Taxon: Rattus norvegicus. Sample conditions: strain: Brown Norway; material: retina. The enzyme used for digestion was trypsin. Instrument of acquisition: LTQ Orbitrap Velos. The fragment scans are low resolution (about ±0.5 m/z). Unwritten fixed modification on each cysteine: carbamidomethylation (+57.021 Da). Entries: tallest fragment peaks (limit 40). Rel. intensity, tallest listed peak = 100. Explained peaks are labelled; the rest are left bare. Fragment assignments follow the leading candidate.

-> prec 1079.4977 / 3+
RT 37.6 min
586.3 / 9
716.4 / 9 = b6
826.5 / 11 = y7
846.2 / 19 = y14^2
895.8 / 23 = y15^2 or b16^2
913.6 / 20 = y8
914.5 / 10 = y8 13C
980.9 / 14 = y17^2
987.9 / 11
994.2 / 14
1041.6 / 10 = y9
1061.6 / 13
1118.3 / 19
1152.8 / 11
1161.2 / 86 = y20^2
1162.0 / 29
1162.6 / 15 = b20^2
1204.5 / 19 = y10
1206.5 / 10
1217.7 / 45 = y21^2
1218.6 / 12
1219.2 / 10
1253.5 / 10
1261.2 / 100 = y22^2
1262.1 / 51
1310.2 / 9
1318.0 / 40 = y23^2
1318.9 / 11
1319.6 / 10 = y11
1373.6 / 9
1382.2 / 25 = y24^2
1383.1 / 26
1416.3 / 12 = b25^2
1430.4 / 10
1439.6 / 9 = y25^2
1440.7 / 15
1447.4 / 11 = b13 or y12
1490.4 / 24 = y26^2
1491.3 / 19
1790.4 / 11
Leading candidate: CPTDELSLSNCAVVNEKDYQSGQHVMVR (0.99)
PTMs: only the fixed ones
Chemical formula: C133H214N40O48S3
Theoretical neutral mass: 3235.4696 Da
Precursor error: +0.5 ppm
Cleavages seen: 15 of 27
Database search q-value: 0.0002